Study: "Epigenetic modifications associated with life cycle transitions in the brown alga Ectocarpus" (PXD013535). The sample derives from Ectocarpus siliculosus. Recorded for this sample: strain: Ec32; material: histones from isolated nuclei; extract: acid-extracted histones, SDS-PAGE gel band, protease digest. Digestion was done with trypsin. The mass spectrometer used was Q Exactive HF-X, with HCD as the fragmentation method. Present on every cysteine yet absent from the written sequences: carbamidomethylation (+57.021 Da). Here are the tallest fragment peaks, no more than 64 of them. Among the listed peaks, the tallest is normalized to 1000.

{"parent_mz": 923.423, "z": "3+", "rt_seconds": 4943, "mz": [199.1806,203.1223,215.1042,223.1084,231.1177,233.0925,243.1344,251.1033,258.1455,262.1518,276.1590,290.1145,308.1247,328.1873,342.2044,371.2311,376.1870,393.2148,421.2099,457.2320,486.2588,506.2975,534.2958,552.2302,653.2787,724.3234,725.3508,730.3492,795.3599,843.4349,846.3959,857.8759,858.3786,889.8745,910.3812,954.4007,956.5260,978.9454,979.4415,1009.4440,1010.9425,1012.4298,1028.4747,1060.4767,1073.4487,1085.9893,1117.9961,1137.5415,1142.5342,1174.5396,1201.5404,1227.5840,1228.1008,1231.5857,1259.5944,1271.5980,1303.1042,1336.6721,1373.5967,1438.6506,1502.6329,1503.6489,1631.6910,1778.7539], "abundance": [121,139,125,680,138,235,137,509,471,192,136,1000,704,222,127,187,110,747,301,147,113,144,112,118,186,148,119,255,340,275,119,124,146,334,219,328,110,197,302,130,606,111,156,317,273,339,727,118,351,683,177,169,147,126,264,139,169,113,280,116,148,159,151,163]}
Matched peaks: y2 (276.1590); y4 (552.2302); y5 (653.2787); y6 (724.3234); y7 (795.3599); y8 (910.3812); y9 (1073.4487); y10 (1201.5404); y12 (1373.5967); y13 (1502.6329); y14 (1631.6910); y15 (1778.7539); y15++ (889.8745); y16++ (954.4007); y17++ (1010.9425); y18++ (1060.4767); y19++ (1117.9961); y20++ (1174.5396); y22++ (1259.5944); y23++ (1303.1042); b2 (251.1033); b3 (308.1247); b4 (421.2099); b5 (534.2958); y2-H2O (258.1455); y10-CH4SO (1137.5415); y15-CH4SO++ (857.8759); y18-CH4SO++ (1028.4747); y19-CH4SO++ (1085.9893); y20-CH4SO++ (1142.5342); y22-CH4SO++ (1227.5840); b2-H2O (233.0925); b3-H2O (290.1145); b17-NH3++ (978.9454); a2 (223.1084); a4 (393.2148); a5 (506.2975); int(DV) (215.1042); int(LE) (243.1344); int(LDV) (328.1873); int(LLD) (342.2044); int(SGLL) (371.2311); int(DVLE) (457.2320); y15-CH4SO++ isotope (858.3786); b17-NH3++ isotope (979.4415); y13 isotope (1503.6489)
Rank 1: YSGLLDVLEFEEGDKYDAATM(ox)EEK [high]
PTMs: oxidation on M21 | Elemental formula: C121H182N26O46S | Theoretical neutral mass: 2767.2422 Da | Share of listed intensity explained: 84% | Source protein: NAD(P)-binding domain-containing protein (Esi_0159_0056, D7FLF1) | Protein positions: 114-137 | Organism: Ectocarpus siliculosus